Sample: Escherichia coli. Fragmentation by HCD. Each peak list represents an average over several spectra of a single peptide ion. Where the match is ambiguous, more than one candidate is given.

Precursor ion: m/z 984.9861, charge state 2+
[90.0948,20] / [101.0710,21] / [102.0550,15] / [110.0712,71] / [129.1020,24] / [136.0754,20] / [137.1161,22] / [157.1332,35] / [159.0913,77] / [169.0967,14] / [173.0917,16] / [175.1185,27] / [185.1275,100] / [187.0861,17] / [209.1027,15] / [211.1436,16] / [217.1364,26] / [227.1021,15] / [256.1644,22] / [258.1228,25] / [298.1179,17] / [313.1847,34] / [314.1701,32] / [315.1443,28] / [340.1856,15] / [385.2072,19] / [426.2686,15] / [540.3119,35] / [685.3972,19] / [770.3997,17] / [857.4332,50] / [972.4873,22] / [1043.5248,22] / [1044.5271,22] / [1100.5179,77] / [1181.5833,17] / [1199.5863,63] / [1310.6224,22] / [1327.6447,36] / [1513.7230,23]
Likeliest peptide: IAEAAWQVNESTENIGAR[Label:13C(6)15N(4)]
Confidence in the match: 99%
Chemical formula: C77[13C]6H131N21[15N]4O30 | Calculated monoisotopic mass: 1967.9576 Da | Intensity explained: 56% | Bond coverage: 11 of 17 | Stretches of unproven order: I1-A2, Q7-V8, N9-E10, S11-E13, A17-R18
Interpreted peaks: 101.07 (imm. Q), 102.06 (imm. E), 157.13 (a2), 159.09 (imm. W), 185.13 (b2), 256.16 (y2), 258.12 (int AW), 313.18 (y3), 314.17 (b3), 315.14 (int WQ), 385.21 (b4), 426.27 (y4), 540.31 (y5), 857.43 (y8), 1100.52 (y10), 1310.62 (y12-NH3), 1327.64 (y12), 1513.72 (y13)